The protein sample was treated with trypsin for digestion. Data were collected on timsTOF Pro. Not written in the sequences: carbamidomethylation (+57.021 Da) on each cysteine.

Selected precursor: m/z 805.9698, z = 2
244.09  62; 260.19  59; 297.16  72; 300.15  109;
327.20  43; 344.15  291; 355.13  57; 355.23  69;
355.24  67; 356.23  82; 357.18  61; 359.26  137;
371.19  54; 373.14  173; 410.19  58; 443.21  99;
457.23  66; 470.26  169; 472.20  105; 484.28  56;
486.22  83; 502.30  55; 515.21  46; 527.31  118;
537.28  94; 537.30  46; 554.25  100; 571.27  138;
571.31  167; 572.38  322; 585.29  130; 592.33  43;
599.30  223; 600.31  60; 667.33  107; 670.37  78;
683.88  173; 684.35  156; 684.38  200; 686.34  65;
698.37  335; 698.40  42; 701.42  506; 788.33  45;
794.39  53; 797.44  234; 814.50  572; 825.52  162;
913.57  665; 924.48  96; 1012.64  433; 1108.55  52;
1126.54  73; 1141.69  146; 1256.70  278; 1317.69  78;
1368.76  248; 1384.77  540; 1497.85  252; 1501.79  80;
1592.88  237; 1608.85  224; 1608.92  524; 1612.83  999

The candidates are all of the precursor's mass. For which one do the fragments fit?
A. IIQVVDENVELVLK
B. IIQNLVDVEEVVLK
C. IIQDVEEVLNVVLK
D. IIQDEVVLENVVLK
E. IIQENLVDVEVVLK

IIQDEVVLENVVLK, listed as D.

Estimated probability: 99%
Peak identities: 913.57 (y8), 814.50 (y7), 1384.77 (y12), 701.42 (y6), 1012.64 (y9), 698.37 (b6), 572.38 (y5), 344.15 (internal DEV), 1256.70 (y11), 1497.85 (y13), 797.44 (b7), 599.30 (b5), 684.38 (y6-17), 373.14 (internal QDE), 683.88 (y12-18^2+), 470.26 (b4), 571.31 (a5), 1141.69 (y10), 359.26 (y3), 472.20 (internal QDEV), 486.22 (internal IQDE), 670.37 (a6), 355.23 (b3), 357.18 (internal IQD), 260.19 (y2), 355.13 (internal QDE-18)